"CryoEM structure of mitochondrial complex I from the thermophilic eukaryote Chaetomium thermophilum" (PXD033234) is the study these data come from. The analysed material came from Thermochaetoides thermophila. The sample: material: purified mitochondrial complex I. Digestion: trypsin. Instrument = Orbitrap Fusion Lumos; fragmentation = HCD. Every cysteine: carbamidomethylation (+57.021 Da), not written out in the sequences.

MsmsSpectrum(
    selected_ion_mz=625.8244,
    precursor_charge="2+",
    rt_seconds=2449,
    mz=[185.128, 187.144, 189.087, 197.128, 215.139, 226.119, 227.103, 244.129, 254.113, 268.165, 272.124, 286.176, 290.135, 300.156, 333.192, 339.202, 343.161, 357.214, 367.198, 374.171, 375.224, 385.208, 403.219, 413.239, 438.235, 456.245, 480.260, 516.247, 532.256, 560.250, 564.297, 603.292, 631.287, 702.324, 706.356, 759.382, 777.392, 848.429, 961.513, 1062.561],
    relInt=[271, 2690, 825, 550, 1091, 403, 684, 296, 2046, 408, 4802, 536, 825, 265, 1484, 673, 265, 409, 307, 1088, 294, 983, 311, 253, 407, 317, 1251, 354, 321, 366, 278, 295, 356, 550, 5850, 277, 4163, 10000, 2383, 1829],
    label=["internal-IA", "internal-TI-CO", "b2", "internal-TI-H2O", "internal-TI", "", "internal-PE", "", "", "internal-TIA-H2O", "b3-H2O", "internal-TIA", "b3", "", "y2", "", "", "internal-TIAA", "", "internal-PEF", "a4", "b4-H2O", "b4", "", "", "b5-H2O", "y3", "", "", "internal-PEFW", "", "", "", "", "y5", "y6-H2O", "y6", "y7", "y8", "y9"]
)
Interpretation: STTIAAPEFWK
Match confidence: 0.99
Elemental formula: C59H87N13O17 | Intensity explained: 86% | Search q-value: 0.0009 | Taxon: Chaetomium thermophilum | Stretches of unproven order: S1-T2, P7-E8, W10-K11